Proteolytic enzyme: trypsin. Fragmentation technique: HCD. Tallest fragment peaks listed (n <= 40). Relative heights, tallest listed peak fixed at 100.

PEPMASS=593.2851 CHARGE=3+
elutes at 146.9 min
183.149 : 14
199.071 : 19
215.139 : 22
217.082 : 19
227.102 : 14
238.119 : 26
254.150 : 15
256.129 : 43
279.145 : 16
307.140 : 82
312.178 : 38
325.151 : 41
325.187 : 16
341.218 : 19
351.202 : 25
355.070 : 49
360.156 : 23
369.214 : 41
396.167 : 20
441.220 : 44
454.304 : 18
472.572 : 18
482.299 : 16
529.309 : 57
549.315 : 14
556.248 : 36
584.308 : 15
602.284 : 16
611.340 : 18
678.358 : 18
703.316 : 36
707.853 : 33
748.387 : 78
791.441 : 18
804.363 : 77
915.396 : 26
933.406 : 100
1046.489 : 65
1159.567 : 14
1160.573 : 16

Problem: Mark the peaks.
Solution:
312.178 → y2 +HR
441.220 → y3 +E
556.248 → y4 +D
703.316 → y5 +F
804.363 → y6 +T
933.406 → y7 +E
1046.489 → y8 +I
1159.567 → y9 +L
707.853 → y12^2 +PGT
217.082 → b2 +ES
915.396 → y7-H2O
199.071 → b2-H2O
238.119 → PGT-H2O internal
256.129 → PGT internal
369.214 → PGTL internal
482.299 → PGTLI internal
611.340 → PGTLIE internal
1160.573 → y9 iso1

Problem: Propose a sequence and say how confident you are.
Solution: ESFPGTLIETFDEHR
P(correct): 99%
Competing matches: n/a

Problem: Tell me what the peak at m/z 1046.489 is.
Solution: At m/z 1046.489 the ion is y8, which denotes the last 8 residues (IETFDEHR), charge 1+.

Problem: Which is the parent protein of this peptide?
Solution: Putative pre-16S rRNA nuclease (CT0082, Q8KG86), residues 86 to 100.

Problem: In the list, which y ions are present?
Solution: y2, y3, y4, y5, y6, y7, y8, y9 and y12.

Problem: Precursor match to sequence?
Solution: Expected m/z 593.2846; deviation +0.9 ppm.